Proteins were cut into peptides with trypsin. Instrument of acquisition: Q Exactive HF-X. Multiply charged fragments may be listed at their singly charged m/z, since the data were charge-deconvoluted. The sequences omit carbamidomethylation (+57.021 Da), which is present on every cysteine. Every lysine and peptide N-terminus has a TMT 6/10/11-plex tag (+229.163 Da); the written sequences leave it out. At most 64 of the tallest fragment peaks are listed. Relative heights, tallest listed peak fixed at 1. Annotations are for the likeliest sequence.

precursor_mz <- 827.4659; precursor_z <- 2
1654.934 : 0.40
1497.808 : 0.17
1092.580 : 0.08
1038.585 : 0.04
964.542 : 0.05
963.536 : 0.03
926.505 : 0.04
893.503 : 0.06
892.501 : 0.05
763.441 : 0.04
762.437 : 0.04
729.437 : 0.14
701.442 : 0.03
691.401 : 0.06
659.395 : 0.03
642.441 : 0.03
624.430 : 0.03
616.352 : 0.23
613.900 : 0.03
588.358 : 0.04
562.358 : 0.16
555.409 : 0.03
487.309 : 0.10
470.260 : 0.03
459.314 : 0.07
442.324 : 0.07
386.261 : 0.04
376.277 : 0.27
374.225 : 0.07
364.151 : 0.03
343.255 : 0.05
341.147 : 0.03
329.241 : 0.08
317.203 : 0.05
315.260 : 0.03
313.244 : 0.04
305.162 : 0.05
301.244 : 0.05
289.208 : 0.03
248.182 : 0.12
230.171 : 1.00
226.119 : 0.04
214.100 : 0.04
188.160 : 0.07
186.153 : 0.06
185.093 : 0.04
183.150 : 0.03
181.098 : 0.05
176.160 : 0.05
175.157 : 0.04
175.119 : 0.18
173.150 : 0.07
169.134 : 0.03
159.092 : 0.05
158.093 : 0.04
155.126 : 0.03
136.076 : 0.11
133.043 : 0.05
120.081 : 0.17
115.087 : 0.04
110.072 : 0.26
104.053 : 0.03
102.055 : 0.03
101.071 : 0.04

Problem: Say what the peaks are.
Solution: 376.277 y1 +K, 562.358 y2 +W, 691.401 y3 +E, 762.437 y4 +A, 1038.585 y6 +LY, 317.203 b1 +S, 374.225 b2 +G, 487.309 b3 +L, 616.352 b4 +E, 729.437 b5 +L, 892.501 b6 +Y, 963.536 b7 +A, 1092.580 b8 +E, 289.208 a1, 459.314 a3, 588.358 a4, 701.442 a5, 364.151 int YAE, 102.055 Imm-E, 136.076 Imm-Y, 159.092 Imm-W, 230.171 whole tag

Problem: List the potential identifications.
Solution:
1. SGLELYAEWK: 99%

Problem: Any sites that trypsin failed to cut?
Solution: Zero.

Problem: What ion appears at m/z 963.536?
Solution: That's b7 at m/z 963.536, in other words the first 7 residues (SGLELYA), charge 1+.